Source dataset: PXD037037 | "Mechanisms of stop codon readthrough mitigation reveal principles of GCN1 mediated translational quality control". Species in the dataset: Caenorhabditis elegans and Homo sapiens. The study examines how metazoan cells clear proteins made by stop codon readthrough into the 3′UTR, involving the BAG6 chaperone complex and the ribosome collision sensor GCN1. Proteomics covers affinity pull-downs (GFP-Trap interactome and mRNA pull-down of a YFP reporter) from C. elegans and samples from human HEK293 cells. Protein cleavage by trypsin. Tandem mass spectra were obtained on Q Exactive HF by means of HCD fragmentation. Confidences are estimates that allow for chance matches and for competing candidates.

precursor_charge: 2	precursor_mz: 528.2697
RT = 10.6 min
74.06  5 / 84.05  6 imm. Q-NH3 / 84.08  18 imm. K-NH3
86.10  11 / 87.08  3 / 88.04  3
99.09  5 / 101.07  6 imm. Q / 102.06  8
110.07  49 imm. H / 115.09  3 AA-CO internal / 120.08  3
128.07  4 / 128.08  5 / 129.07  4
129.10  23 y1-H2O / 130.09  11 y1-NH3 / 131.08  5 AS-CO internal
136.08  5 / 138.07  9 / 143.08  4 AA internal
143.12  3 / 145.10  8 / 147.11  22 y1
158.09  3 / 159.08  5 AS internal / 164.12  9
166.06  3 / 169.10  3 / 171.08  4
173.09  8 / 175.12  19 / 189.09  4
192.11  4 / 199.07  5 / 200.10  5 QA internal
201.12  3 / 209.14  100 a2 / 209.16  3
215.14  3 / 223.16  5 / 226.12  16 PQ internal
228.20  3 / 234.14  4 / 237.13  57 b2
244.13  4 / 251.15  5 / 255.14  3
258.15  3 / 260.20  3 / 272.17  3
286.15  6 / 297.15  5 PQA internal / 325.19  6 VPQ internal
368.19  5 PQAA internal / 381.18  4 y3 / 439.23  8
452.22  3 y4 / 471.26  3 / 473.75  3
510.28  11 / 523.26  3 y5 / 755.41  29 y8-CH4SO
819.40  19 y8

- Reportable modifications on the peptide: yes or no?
  Yep: oxidation on M9.

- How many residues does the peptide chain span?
  Residues: 10.

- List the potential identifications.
  1. HVPQAAASM[+15.9949]K (prob. 99%)

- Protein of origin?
  D-3-phosphoglycerate dehydrogenase (phdh-1, O17626, Caenorhabditis elegans), residues 120 to 129.

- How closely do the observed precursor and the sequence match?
  The m/z calculates to 528.2688, so the error is +1.8 ppm.

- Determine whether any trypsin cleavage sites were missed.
  Count: 0.